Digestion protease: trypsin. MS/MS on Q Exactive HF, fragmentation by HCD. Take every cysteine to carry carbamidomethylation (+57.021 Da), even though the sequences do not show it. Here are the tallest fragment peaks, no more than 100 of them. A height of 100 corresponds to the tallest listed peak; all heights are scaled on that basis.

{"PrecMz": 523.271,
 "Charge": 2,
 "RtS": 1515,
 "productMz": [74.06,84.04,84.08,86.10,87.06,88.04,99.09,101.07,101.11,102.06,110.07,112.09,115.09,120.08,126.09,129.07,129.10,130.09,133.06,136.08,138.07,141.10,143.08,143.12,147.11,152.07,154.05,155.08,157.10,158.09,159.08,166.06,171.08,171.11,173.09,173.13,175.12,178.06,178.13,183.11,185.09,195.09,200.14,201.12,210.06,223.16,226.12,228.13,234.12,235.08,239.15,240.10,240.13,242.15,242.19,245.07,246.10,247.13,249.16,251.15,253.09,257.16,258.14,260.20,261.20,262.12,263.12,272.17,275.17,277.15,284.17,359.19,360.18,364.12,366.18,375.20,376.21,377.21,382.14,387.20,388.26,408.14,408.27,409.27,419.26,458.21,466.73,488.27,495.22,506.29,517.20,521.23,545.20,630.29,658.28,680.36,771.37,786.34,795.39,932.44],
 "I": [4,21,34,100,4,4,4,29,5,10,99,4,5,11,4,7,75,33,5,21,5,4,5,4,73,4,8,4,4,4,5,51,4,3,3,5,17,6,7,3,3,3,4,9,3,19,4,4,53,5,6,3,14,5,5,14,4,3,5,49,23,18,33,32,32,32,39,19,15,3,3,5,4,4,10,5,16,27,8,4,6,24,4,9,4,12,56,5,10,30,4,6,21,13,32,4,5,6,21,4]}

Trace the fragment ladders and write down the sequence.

Precursor (2+) at m/z 523.271: neutral mass 1044.527 Da.

The y ladder begins at 19.018 (water plus a proton) and is read from the C-terminus:
y1 147.11: +128.09 = K
y2 275.17: +128.06 = Q
y3 388.26: +113.09 = L/I
y5 680.36: +292.10 = a gap that may be E + Y (this step gives no order)
y6 795.39: +115.03 = D
Delta (MH+ - last y): 250.14 = a gap that may be H + L/I (this step gives no order)

b ions in order from the N-terminus, measured from a proton (1.007):
b2 251.15: +250.14 = a gap that may be H + L/I (this step gives no order)
b3 366.18: +115.03 = D
b4 495.22: +129.04 = E
b5 658.28: +163.06 = Y
b6 771.37: +113.09 = L/I
Whole peptide (MH+, less water) minus the last b ion: 256.15 = a gap that may be K + Q (this step gives no order)

Putting the steps together: [gap 250.14]DEYLQK. This is not a full sequence. L = Leu or Ile.

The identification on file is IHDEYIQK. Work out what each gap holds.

250.14: IH, 250.143 by calculation
Calculated mass 1044.524 Da; observed 1044.527 Da.

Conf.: confident
Peak assignments: 86.10 [imm. L/I], 110.07 [imm. H], 129.10 [y1-H2O], 147.11 [y1], 466.73 [y7^2+], 251.15 [b2], 84.08 [imm. K-NH3], 258.14 [y2-NH3], 130.09 [y1-NH3], 658.28 [b5], 101.07 [imm. Q], 408.14 [internal DEY], 84.04 [imm. E-H2O], 545.20 [internal HDEY], 795.39 [y6], 136.08 [imm. Y], 223.16 [a2], 257.16 [y2-H2O], 275.17 [y2], 630.29 [a5], 458.21 [y7-NH3^2+], 495.22 [b4], 366.18 [b3], 102.06 [imm. E], 382.14 [internal HDE], 388.26 [y3], 521.23 [internal DEYI], 771.37 [b6], 101.11 [imm. K], 680.36 [y5], 88.04 [imm. D], 364.12 [internal HDE-H2O]